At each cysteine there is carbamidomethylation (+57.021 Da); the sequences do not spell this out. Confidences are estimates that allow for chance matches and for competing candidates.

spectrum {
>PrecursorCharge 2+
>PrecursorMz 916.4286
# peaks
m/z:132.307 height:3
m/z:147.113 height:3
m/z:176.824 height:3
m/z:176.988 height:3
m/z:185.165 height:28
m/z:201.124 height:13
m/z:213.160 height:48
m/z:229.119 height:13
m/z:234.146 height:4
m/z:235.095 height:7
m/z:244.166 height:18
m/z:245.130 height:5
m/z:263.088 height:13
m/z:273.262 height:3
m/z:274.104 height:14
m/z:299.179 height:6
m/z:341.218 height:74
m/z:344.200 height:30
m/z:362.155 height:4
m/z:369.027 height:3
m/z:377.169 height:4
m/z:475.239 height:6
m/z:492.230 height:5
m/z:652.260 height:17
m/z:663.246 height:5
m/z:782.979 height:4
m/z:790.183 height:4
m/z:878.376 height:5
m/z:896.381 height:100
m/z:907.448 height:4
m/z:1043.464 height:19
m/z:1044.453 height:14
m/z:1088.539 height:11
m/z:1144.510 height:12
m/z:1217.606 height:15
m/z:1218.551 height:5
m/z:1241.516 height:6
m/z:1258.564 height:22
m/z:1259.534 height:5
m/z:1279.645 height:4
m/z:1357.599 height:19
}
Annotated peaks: y1 +K at 147.113; y2 +S at 234.146; y4 +EE at 492.230; y5 +C at 652.260; y7 +PF at 896.381; y8 +F at 1043.464; y9 +T at 1144.510; y10 +N at 1258.564; y11 +V at 1357.599; b2 +VI at 213.160; b3 +M at 344.200; b4 +M at 475.239; y7-H2O at 878.376; y10-NH3 at 1241.516; a2 at 185.165; internal-MM-CO at 235.095; internal-IM at 245.130; internal-MM at 263.088; internal-MMV at 362.155; internal-PFCEE at 663.246
Ranking: {"VIMMVNTFPFCEESK": "99%"}
Mods: only the fixed ones
Calculated mass: 1830.8355 Da
Precursor error: +3.9 ppm
Bond coverage: 11 of 14
Observed mass: 1830.843 Da

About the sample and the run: Organisms in this study: Spodoptera frugiperda and Trichoplusia ni. The sample: strain: High Five; material: cells; extract: tryptic peptides, high pH reversed-phase prefractionated; method: MaxQuant Andromeda peak list, HCD FTMS. The peptides result from digestion with trypsin. Note that fragments of known charge are reported as if singly charged.